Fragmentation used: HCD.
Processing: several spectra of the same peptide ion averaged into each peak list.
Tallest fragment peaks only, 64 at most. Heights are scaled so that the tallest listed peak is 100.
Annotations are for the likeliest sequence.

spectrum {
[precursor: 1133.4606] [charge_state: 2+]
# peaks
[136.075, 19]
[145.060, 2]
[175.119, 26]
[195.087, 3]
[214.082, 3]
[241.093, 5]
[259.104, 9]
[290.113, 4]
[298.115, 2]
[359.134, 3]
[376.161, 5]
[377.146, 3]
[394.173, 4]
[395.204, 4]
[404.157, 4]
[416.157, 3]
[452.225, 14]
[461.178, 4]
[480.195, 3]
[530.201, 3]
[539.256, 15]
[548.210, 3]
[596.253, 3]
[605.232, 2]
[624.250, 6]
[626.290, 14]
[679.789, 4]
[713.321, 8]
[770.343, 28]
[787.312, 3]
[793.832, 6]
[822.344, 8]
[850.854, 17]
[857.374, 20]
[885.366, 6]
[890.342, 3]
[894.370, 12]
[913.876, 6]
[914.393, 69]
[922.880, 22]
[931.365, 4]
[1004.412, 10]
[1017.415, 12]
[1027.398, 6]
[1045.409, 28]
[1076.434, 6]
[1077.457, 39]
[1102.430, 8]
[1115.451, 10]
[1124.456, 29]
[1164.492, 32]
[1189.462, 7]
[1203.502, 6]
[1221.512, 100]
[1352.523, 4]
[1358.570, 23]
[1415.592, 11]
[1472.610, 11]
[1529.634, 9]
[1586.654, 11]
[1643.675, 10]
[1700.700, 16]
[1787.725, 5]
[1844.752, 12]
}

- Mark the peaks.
  175.12 -> y1 +R, 395.20 -> y3 +GY, 452.23 -> y4 +G, 539.26 -> y5 +S, 626.29 -> y6 +S, 713.32 -> y7 +S, 770.34 -> y8 +G, 857.37 -> y9 +S, 914.39 -> y10 +G, 1077.46 -> y11 +Y, 1164.49 -> y12 +S, 1221.51 -> y13 +G, 1358.57 -> y14 +H, 679.79 -> y14^2, 1415.59 -> y15 +G, 1472.61 -> y16 +G, 1529.63 -> y17 +G, 1586.65 -> y18 +G, 793.83 -> y18^2, 1643.68 -> y19 +G, 822.34 -> y19^2, 1700.70 -> y20 +G, 850.85 -> y20^2, 1787.73 -> y21 +S, 894.37 -> y21^2, 1844.75 -> y22 +G, 922.88 -> y22^2, 1004.41 -> y23^2 +Y, 1076.43 -> y25^2 +GS, 259.10 -> b4, 1045.41 -> b14, 1102.43 -> b15 +G, 1189.46 -> b16 +S, 1352.52 -> b17 +Y, 1203.50 -> y13-H2O, 885.37 -> y21-H2O^2, 913.88 -> y22-H2O^2, 241.09 -> b4-H2O, 404.16 -> b5-H2O, 461.18 -> b6-H2O, 548.21 -> b7-H2O, 605.23 -> b8-H2O, 890.34 -> b13-H2O, 1027.40 -> b14-H2O, 1017.42 -> a14, 1124.46 -> precursor-H2O^2, 145.06 -> int GS, 195.09 -> int GH, 136.08 -> Y immonium

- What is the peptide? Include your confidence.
  GGGSYGSGGGGGGHGSYGSGSSSGGYR
Estimated confidence: very high
Alternatives: none in contention

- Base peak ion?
  That peak, m/z 1221.512, is y13: the last 13 residues (GSYGSGSSSGGYR), charge 1+.